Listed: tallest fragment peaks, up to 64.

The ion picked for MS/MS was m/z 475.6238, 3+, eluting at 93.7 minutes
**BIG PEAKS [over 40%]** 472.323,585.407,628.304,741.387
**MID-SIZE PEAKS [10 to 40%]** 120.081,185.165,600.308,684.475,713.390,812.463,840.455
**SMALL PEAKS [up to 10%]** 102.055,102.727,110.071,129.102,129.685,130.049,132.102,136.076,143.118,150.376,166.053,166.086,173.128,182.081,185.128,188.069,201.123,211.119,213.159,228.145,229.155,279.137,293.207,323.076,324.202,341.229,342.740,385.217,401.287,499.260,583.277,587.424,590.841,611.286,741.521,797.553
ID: RVEGGELVIARIL
Chance of being right: 99%
Molecular formula: C63H113N19O18 | Precursor mass error: -1.1 ppm | Bond coverage: 9 of 12 | Protein match: MAGUK p55 subfamily member 2 (MPP2, Q14168) | Residues: 180-192 | Precursor neutral mass: 1423.850 Da
Assignments:
| m/z | ion |
|---|---|
| 102.055 | imm E |
| 120.081 | b(2)-NH3++ |
| 132.102 | y(1) |
| 185.128 | IA internal |
| 185.165 | LV-CO internal |
| 213.159 | LV internal |
| 228.145 | AR internal |
| 293.207 | y(5)++ |
| 341.229 | IAR internal |
| 342.740 | y(6)++ |
| 385.217 | b(3) |
| 401.287 | y(3) |
| 472.323 | y(4) |
| 499.260 | b(5) |
| 585.407 | y(5) |
| 590.841 | b(11)++ |
| 600.308 | a(6) |
| 628.304 | b(6) |
| 684.475 | y(6) |
| 713.390 | a(7) |
| 741.387 | b(7) |
| 797.553 | y(7) |
| 812.463 | a(8) |
| 840.455 | b(8) |

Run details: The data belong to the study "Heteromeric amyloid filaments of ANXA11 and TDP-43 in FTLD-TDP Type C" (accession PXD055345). The sample was sourced from Homo sapiens. Conditions of this sample: material: prefrontal cortex, sarkosyl-insoluble filament extract; clinical group: FTLD-TDP type C; extract: sarkosyl-insoluble, chymotrypsin digest; fraction: 4. The proteins underwent chymotrypsin digestion. Tandem mass spectra were obtained on Q Exactive Plus by means of HCD fragmentation.